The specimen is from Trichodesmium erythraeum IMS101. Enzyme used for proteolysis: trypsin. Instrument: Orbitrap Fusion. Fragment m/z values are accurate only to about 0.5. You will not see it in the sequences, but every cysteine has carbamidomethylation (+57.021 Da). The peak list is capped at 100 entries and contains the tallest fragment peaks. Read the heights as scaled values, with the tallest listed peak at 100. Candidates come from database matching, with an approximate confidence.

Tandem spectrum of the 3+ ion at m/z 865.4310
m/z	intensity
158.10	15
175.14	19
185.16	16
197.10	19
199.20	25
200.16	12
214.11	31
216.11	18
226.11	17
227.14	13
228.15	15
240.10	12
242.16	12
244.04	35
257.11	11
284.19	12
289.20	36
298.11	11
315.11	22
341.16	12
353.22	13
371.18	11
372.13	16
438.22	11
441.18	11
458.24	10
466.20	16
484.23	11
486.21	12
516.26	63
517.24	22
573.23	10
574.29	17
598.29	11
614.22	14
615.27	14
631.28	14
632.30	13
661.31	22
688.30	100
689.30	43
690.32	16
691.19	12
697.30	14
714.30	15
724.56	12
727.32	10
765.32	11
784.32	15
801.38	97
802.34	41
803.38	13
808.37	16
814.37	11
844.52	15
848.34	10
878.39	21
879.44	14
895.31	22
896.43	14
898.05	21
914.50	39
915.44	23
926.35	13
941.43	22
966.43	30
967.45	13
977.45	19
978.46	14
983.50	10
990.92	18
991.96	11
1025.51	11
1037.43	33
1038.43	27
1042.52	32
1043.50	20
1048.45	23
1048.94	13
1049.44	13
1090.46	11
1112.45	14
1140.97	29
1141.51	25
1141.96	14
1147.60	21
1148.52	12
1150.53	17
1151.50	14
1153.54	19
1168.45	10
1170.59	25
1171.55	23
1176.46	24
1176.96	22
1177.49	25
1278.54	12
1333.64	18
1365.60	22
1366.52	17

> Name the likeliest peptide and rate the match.
QIFNQLSNFHSQLAASFSGIDNR
Chance of being right: 0.99

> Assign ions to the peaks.
158.10: y1-17
175.14: y1
214.11: a2
242.16: b2
289.20: y2
371.18: b3-18
372.13: b3-17
486.21: b4-17
574.29: y5
614.22: b5-17
615.27: b10^2
631.28: b5
661.31: y6
727.32: b6-17
808.37: y7
878.39: y8-17
879.44: y8-17 M+1
895.31: y8
896.43: y8 M+1
966.43: y9
1037.43: y10
1038.43: y10 M+1
1150.53: y11
1151.50: y11 M+1
1153.54: b21^2
1176.96: y21^2
1278.54: y12
1365.60: y13
1366.52: y13 M+1